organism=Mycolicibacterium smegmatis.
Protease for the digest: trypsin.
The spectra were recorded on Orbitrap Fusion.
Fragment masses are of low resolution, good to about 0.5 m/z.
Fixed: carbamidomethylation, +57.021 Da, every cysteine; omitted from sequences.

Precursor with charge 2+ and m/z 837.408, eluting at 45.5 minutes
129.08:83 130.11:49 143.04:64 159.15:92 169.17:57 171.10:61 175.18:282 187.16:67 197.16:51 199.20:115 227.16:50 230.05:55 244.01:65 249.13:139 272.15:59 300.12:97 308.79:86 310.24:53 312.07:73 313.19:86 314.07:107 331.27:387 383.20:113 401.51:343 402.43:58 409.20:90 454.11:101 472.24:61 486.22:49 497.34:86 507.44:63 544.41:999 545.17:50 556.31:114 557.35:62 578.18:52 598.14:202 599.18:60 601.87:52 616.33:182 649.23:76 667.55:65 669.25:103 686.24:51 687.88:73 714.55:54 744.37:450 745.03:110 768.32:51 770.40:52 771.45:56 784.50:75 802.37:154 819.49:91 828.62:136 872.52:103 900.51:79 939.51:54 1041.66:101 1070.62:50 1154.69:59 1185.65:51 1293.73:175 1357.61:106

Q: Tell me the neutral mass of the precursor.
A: 1672.801 Da, where the mass equals 2 times (m/z − 1.00728).

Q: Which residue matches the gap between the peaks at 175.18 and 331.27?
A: The step is 156.09; arginine (R) has residue mass 156.10 and matches it.

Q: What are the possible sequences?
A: ADLTADGLDADAVDRR
Conf.: very high

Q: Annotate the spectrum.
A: a2 at 159.15 | b2-H2O at 169.17 | y1 at 175.18 | b2 at 187.16 | a3 at 272.15 | b3 at 300.12 | y2-H2O at 313.19 | y2 at 331.27 | b4-H2O at 383.20 | b4 at 401.51 | b4 isotope at 402.43 | b5-H2O at 454.11 | b5 at 472.24 | y10^2+ at 544.41 | y11^2+ at 601.87 | y5 or a7 at 616.33 | y13^2+ at 687.88 | y14^2+ at 744.37 | y7-H2O at 784.50 | y7 at 802.37 | parent-H2O^2+ at 828.62 | b9 at 872.52 | y8-NH3 at 900.51 | y10-NH3 at 1070.62 | y11-NH3 at 1185.65 | y13-NH3 at 1357.61

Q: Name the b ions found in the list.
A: b2, b3, b4, b5 and b9.

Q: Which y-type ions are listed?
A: y1, y2, y7, y10, y11, y13 and y14.